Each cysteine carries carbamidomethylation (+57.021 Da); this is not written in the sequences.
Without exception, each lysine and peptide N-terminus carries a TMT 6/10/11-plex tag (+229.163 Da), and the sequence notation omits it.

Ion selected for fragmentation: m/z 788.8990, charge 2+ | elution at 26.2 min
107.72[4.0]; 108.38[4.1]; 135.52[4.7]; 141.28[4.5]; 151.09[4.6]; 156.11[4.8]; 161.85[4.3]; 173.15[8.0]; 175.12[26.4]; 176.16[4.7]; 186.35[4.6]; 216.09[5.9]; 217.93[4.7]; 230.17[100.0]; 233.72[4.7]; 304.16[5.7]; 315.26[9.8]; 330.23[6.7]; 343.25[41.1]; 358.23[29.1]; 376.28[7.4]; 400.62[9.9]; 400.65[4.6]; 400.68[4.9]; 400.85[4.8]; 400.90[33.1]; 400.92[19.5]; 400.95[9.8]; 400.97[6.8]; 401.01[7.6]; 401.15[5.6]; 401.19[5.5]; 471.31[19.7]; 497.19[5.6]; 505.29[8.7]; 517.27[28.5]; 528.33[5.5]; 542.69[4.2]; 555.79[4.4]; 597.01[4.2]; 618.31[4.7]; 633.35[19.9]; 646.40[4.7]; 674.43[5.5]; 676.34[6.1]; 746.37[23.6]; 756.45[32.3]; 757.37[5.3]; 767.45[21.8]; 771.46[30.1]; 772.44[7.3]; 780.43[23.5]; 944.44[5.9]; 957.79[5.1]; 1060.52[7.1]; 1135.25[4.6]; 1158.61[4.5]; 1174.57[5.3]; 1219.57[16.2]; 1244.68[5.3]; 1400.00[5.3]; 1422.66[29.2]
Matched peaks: {"175.12": "y1+ +R", "304.16": "y2+ +E", "517.27": "y4+ +NV", "944.44": "y8+", "1219.57": "y10+ +FQ", "358.23": "b1+ +Q", "505.29": "b2+ +F", "633.35": "b3+ +Q", "1060.52": "b7+", "1174.57": "b8+ +N", "330.23": "a1+", "230.17": "tag ion"}
Plausible peptides:
1. QFQPSQDNVER, 0.99
Modifications: only the fixed ones
Formula: C64[13C]4H106N19[15N]O23
Error: -0.6 ppm
Intensity explained: 34%
Cleavages seen: 7 of 10
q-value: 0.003
From protein: RAS protein activator like 3 (Rasal3, A0A8I6GE24)
Protein positions: 316-326
Organism: Rattus norvegicus
Neutral mass: 1575.783 Da
Order not fixed by the main ion series: P4-D7

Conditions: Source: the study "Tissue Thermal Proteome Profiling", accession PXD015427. The origin of the sample is Rattus norvegicus. Proteolysis: trypsin. Spectra from Q Exactive, fragmentation method HCD.